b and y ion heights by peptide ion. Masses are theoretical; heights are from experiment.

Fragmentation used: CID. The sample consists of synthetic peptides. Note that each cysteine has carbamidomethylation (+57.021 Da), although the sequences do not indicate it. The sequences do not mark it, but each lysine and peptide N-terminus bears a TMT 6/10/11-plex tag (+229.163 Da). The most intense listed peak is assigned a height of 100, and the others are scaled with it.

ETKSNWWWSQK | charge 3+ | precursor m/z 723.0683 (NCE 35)
(359.213 7.00) b1
(376.276 28.00) y1
(409.263 6.00) b3++
(452.779 4.00) b4++
(460.260 2.00) b2
(504.334 18.99) y2
(509.800 38.99) b5++
(591.366 68.02) y3
(602.840 74.02) b6++
(632.327 12.00) y7++
(675.843 7.00) y8++
(695.880 100.00) b7++
(777.446 71.00) y4
(788.919 42.99) b8++
(817.518 5.00) b3
(832.435 17.00) b9++
(854.472 9.00) y9++
(896.465 12.00) b10++
(904.550 15.00) b4
(963.525 25.00) y5
(1018.593 7.00) b5
(1149.604 7.00) y6
(1204.673 4.00) b6
(1263.647 2.00) y7
(1350.679 2.00) y8
(1390.752 3.00) b7
(1576.831 2.00) b8

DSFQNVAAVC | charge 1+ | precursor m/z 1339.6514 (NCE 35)
(432.229 1.00) b2
(579.298 10.00) b3
(707.356 24.00) b4
(821.399 79.00) b5
(920.468 91.99) b6
(991.505 100.00) b7
(1062.542 45.00) b8
(1161.610 43.99) b9

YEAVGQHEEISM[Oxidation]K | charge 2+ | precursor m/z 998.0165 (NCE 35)
(376.276 33.33) y1
(522.276 66.65) b2
(593.313 100.00) b3
(610.343 33.33) y3
(692.382 100.00) b4
(749.403 33.33) b5
(852.470 33.33) y5
(877.462 100.00) b6
(981.512 33.33) y6
(1014.521 33.33) b7
(1118.571 33.33) y7
(1143.563 33.33) b8
(1272.606 66.65) b9
(1303.651 100.00) y9
(1385.690 66.65) b10
(1473.757 33.33) y11

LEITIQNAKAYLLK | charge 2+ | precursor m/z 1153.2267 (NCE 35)
(343.254 7.53) b1
(376.276 33.33) y1
(472.297 48.39) b2
(489.360 34.40) y2
(585.381 39.79) b3
(602.444 29.03) y3
(632.923 2.15) y7++
(686.429 59.13) b4
(689.945 5.38) y8++
(735.458 16.13) b9++
(753.974 12.90) y9++
(765.507 37.65) y4
(770.977 26.88) b10++
(799.513 41.94) b5
(810.516 100.00) y10++
(836.544 63.43) y5
(852.508 55.91) b11++
(861.040 27.95) y11++
(909.050 66.65) b12++
(917.582 46.24) y12++
(927.571 52.69) b6
(965.593 66.65) b13++
(982.103 27.95) y13++
(1041.614 45.17) b7
(1112.651 37.65) b8
(1193.802 46.24) y6
(1264.839 35.47) y7
(1378.882 75.29) y8
(1469.909 47.31) b9
(1506.941 84.96) y9
(1540.946 50.54) b10
(1620.025 37.65) y10
(1704.010 61.28) b11
(1721.073 55.91) y11
(1817.094 54.83) b12
(1834.157 22.58) y12
(1930.178 84.96) b13
(1963.199 19.36) y13

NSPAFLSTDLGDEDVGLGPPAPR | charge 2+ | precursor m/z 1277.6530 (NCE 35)
(431.245 14.00) b2
(440.262 2.00) y4
(528.298 6.00) b3
(537.314 15.00) y5
(554.293 1.00) y11++
(594.336 18.99) y6
(599.335 18.99) b4
(640.318 2.00) y13++
(707.420 8.00) y7
(746.403 36.01) b5
(754.373 2.00) y15++
(764.441 18.99) y8
(804.897 2.00) y16++
(859.488 32.01) b6
(863.510 100.00) y9
(904.955 2.00) y18++
(946.520 13.00) b7
(978.537 20.00) y10
(1014.008 1.00) y20++
(1047.567 7.00) b8
(1062.534 2.00) y21++
(1106.050 4.00) y22++
(1107.579 71.00) y11
(1162.594 89.01) b9
(1222.606 12.00) y12
(1279.628 1.00) y13
(1332.700 7.00) b11
(1392.712 93.99) y14
(1447.727 46.00) b12
(1507.739 13.00) y15
(1576.769 8.00) b13
(1608.786 13.00) y16
(1691.796 50.98) b14
(1695.818 38.99) y17
(1790.865 9.00) b15
(1808.902 18.99) y18
(1847.886 5.00) b16
(1955.971 9.00) y19
(1960.970 15.00) b17

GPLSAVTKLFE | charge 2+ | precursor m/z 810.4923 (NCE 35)
(287.192 7.00) b1
(384.244 2.00) b2
(497.328 10.00) b3
(562.332 1.00) y8++
(584.361 17.00) b4
(606.889 72.02) b8++
(618.874 2.00) y9++
(655.398 17.00) b5
(663.431 100.00) b9++
(667.400 2.00) y10++
(736.966 95.02) b10++
(754.466 23.00) b6
(765.471 10.00) y4
(855.514 7.00) b7
(866.518 22.00) y5
(965.587 12.00) y6
(1036.624 16.00) y7
(1123.656 13.00) y8
(1236.740 1.00) y9
(1333.793 12.00) y10

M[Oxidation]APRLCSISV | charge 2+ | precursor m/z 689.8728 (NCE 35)
(205.118 4.48) y2
(377.206 28.37) b1
(407.744 2.98) b5++
(417.729 2.98) y7++
(448.243 20.90) b2
(466.255 1.49) y8++
(487.759 14.93) b6++
(501.774 4.48) y9++
(531.275 32.84) b7++
(545.295 4.48) b3
(565.265 8.95) y5
(587.817 94.04) b8++
(631.333 100.00) b9++
(678.349 7.46) y6
(701.397 5.97) b4
(814.481 5.97) b5
(834.450 2.98) y7
(931.503 50.73) y8
(974.511 2.98) b6
(1002.540 52.25) y9
(1061.543 8.95) b7
(1174.627 14.93) b8
(1261.659 1.49) b9

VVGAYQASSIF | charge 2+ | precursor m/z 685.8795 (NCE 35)
(652.330 100.00) y6
(719.429 50.00) b5
(847.488 50.00) b6
(918.525 50.00) b7
(1005.557 50.00) b8
(1092.589 100.00) b9

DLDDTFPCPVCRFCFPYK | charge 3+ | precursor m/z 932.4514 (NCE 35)
(345.197 13.11) b1
(376.276 27.88) y1
(458.281 8.20) b2
(472.249 4.92) y5++
(539.339 4.92) y2
(545.783 1.64) y6++
(573.308 52.44) b3
(623.834 8.20) y7++
(636.392 36.06) y3
(688.335 78.71) b4
(703.849 6.56) y8++
(753.383 16.39) y9++
(783.460 14.76) y4
(789.383 22.95) b5
(801.910 36.06) y10++
(853.397 11.47) b12++
(881.925 32.79) y11++
(936.451 9.84) b6
(943.491 6.56) y5
(1003.986 13.11) y13++
(1006.947 13.11) b14++
(1033.504 6.56) b7
(1054.510 85.25) y14++
(1080.481 19.68) b15++
(1090.559 19.68) y6
(1112.023 100.00) y15++
(1129.008 4.92) b16++
(1169.536 13.11) y16++
(1193.535 14.76) b8
(1210.539 14.76) b17++
(1226.078 24.58) y17++
(1246.660 3.28) y7
(1290.587 3.28) b9
(1389.656 14.76) b10
(1406.691 1.64) y8
(1505.760 6.56) y9
(1602.812 6.56) y10
(1705.788 18.03) b12
(1859.896 1.64) y12

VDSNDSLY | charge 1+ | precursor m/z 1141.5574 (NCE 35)
(329.239 2.00) b1
(444.266 23.00) b2
(531.298 4.00) b3
(645.341 7.00) b4
(760.367 100.00) b5
(847.399 34.01) b6
(960.484 62.01) b7

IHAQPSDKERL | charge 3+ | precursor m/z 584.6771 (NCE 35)
(209.126 2.00) y3++
(240.660 6.00) b2++
(276.179 3.00) b3++
(288.203 17.00) y2
(340.208 16.00) b4++
(343.254 30.00) b1
(387.755 66.99) y4++
(388.734 30.00) b5++
(417.246 3.00) y3
(432.250 2.00) b6++
(445.269 7.00) y5++
(480.313 29.00) b2
(488.785 5.00) y6++
(489.764 4.00) b7++
(537.311 27.00) y7++
(551.350 24.00) b3
(601.341 6.00) y8++
(636.859 28.00) y9++
(668.393 7.00) b8++
(679.409 36.01) b4
(705.389 100.00) y10++
(732.914 60.01) b9++
(774.503 11.00) y4
(776.462 2.00) b5
(863.494 2.00) b6
(889.530 2.00) y5
(976.562 2.00) y6
(978.521 31.01) b7
(1073.615 21.00) y7
(1201.674 2.00) y8
(1272.711 2.00) y9

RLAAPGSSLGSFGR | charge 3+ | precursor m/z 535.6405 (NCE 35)
(175.119 4.88) y1
(193.639 4.88) b1++
(250.181 2.44) b2++
(285.700 7.32) b3++
(321.218 17.08) b4++
(362.193 4.88) y7++
(369.745 14.64) b5++
(379.209 4.88) y3
(386.271 4.88) b1
(398.256 9.75) b6++
(441.772 19.51) b7++
(466.241 12.19) y4
(482.746 26.83) y10++
(485.288 51.22) b8++
(499.355 9.75) b2
(518.265 12.19) y11++
(523.262 100.00) y5
(541.830 7.32) b9++
(553.783 12.19) y12++
(570.393 39.01) b3
(613.856 24.39) b11++
(636.346 26.83) y6
(641.430 21.95) b4
(687.391 17.08) b12++
(715.901 24.39) b13++
(723.378 34.16) y7
(795.504 2.44) b6
(810.410 9.75) y8
(867.432 12.19) y9
(882.536 2.44) b7
(964.485 14.64) y10
(969.568 7.32) b8
(1035.522 2.44) y11

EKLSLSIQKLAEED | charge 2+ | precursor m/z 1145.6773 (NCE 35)
(359.213 3.00) b1
(679.426 4.00) b8++
(716.471 15.00) b2
(787.946 1.00) y12++
(829.555 17.00) b3
(858.055 66.99) b9++
(914.597 72.02) b10++
(916.587 15.00) b4
(933.509 18.99) y6
(950.116 37.01) b11++
(966.575 27.00) y13++
(1014.637 100.00) b12++
(1029.671 18.99) b5
(1061.568 12.00) y7
(1079.159 99.02) b13++
(1116.703 10.00) b6
(1174.652 6.00) y8
(1229.787 9.00) b7
(1261.684 12.00) y9
(1357.846 15.00) b8
(1374.768 12.00) y10
(1461.800 12.00) y11
(1574.884 5.00) y12
(1715.103 1.00) b9
(1932.142 3.00) y13